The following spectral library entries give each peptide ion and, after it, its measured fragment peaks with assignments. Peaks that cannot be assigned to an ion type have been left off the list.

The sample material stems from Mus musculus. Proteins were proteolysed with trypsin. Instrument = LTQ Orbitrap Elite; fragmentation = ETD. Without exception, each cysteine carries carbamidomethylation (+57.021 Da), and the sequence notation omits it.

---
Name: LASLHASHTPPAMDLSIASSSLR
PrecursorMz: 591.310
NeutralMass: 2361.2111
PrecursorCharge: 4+
mass_to_charge: [159.101, 272.185, 359.217, 446.249, 533.282, 539.333, 600.832, 601.330, 604.316, 610.365, 666.349, 697.402, 717.404, 723.862, 765.393, 804.438, 823.920, 833.925, 834.451, 880.464, 915.975, 959.493, 1003.016, 1032.551, 1046.530, 1103.080, 1103.578]
relInt: [33, 24, 100, 46, 17, 15, 11, 12, 14, 11, 12, 17, 13, 15, 32, 16, 17, 15, 41, 13, 22, 52, 82, 13, 14, 30, 53]
ion: ["z1+", "z2+", "z3+", "z4+", "z5+", "c5+", "c12++", "c12++ iso1", "z6+", "c6+", "c13++", "c7+", "z7+", "c14++", "z15++", "z8+", "c16++", "z16++", "c8+", "c17++", "c18++", "c19++", "c20++", "c10+", "c21++", "c22++", "c22++ iso1"]
Posterior probability: 99%

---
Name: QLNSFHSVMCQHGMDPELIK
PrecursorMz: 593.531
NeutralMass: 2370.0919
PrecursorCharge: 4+
mass_to_charge: [147.114, 244.179, 259.178, 357.263, 373.221, 373.281, 415.224, 486.308, 576.286, 607.324, 675.314, 675.813, 698.386, 721.826, 743.839, 744.375, 771.360, 814.875, 829.428, 831.417, 837.870, 883.400, 883.908, 886.451, 930.484, 943.916, 1000.453, 1008.433, 1023.506, 1024.511, 1057.479, 1061.523, 1064.971, 1114.026, 1121.525, 1221.563, 1349.622, 1350.620, 1443.653, 1629.754]
relInt: [17, 10, 14, 69, 53, 9, 8, 15, 18, 12, 8, 9, 32, 22, 46, 100, 22, 64, 47, 22, 30, 7, 10, 45, 23, 13, 33, 54, 12, 15, 9, 47, 8, 9, 26, 24, 9, 10, 10, 28]
ion: ["y1+", "z2+", "c2+", "z3+", "c3+", "y3+", "z7++", "z4+", "z10++", "c5+", "c11++", "c11++ iso1", "z6+", "z12++", "c12++", "c6+", "z13++", "z14++", "z7+", "c7+", "c14++", "z15++", "z15++ iso1", "z8+", "c8+", "c16++", "z17++", "c17++", "z9+", "z9+ iso1", "z18++", "c9+", "c18++", "z19++", "c19++", "c10+", "c11+", "c11+ iso1", "z12+H+", "z14+H+"]
Posterior probability: 99%

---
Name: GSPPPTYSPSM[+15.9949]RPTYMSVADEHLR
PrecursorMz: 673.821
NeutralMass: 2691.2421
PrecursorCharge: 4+
mass_to_charge: [159.100, 272.185, 409.242, 538.288, 554.295, 653.312, 694.833, 717.360, 724.346, 745.364, 779.886, 823.420, 853.393, 853.899, 910.460, 935.924, 988.478, 988.959, 989.464, 1020.986, 1021.486, 1070.492, 1078.499, 1078.998, 1135.510, 1143.017, 1211.563, 1268.093, 1306.609, 1310.103]
relInt: [52, 72, 92, 60, 100, 89, 24, 72, 34, 24, 91, 39, 28, 46, 54, 67, 54, 48, 89, 40, 70, 52, 26, 64, 69, 56, 40, 67, 35, 30]
ion: ["z1+", "z2+", "z3+", "z4+", "c6+", "z5+", "c13++", "c7+", "z6+", "c14++", "z13++", "z7+", "z14++", "z14++ iso1", "z8+", "c17++", "c10+", "z17++", "z17++ iso1", "c19++", "c19++ iso1", "z18++", "c20++", "c20++ iso1", "c11+", "c21++", "c22++", "c23++", "z11+H+", "z23++"]
Posterior probability: 99%